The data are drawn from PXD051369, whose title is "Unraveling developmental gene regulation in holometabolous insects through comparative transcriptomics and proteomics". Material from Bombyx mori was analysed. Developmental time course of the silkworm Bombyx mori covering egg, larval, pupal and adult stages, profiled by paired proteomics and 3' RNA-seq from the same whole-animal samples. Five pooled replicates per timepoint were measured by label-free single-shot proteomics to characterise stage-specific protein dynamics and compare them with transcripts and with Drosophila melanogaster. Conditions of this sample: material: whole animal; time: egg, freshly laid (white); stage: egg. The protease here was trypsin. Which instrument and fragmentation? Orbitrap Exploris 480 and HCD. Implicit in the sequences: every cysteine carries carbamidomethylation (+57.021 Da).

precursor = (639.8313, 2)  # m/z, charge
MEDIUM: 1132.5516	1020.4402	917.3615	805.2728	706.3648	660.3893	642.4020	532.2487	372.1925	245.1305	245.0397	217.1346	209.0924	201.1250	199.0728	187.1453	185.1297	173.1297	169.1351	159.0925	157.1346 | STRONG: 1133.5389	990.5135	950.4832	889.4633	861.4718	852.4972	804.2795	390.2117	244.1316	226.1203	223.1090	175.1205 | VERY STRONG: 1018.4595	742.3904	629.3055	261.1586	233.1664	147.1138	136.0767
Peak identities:
- y1+, 147.1138
- y2+, 261.1586
- b5+, 629.3055
- b6+, 742.3904
- b7+, 889.4633
- b9+, 1132.5516
- y2-NH3+, 244.1316
- y3-H2O+, 372.1925
- a7+, 861.4718
Best hit: (+42.01)-RAPFDLFENK (confidence 70%)
Precursor neutral mass: 1277.648 Da